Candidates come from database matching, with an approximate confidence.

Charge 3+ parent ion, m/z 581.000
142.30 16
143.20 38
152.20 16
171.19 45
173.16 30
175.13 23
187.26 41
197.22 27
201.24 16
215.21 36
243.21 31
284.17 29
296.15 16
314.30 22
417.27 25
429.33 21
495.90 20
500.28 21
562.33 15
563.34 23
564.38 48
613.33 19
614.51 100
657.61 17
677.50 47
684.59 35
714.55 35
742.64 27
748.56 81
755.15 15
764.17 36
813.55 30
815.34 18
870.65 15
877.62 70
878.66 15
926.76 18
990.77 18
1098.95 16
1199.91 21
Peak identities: y1 at 175.13 | y6 at 614.51 | y7 at 742.64 | y8 at 870.65 | y10 at 1098.95 | y11 at 1199.91 | y13++ at 714.55 | y14++ at 764.17 | b2 at 215.21 | b3 at 314.30 | b4 at 429.33 | b10++ at 564.38 | b11++ at 613.33 | y14-H2O++ at 755.15 | b2-H2O at 197.22 | b3-H2O at 296.15 | a2 at 187.26 | b9++ or y5-NH3 at 500.28
Candidate sequences:
  ITVDLTDLQKPGTALR, probability 99%
Modifications: none; Calculated monoisotopic mass: 1739.9781 Da; Matched intensity: 45%; Bonds covered: 10 of 15; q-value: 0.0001; Residues whose order the peaks leave open: I1-T2, D7-L8, G12-L15

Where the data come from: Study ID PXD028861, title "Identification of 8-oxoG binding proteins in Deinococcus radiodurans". Sample: Deinococcus radiodurans R1 = ATCC 13939 = DSM 20539. Conditions of this sample: strain: R1 (ATCC 13939); material: whole-cell lysate; genotype: wild type; treatment: 8-oxoG-modified RNA bait; medium: TGY; time: harvested at OD600 0.8; extract: RNA affinity pull-down eluate. The enzyme used for digestion was trypsin. Fragmentation technique: HCD. Fragments were measured at unit resolution, so match them within 0.5 m/z.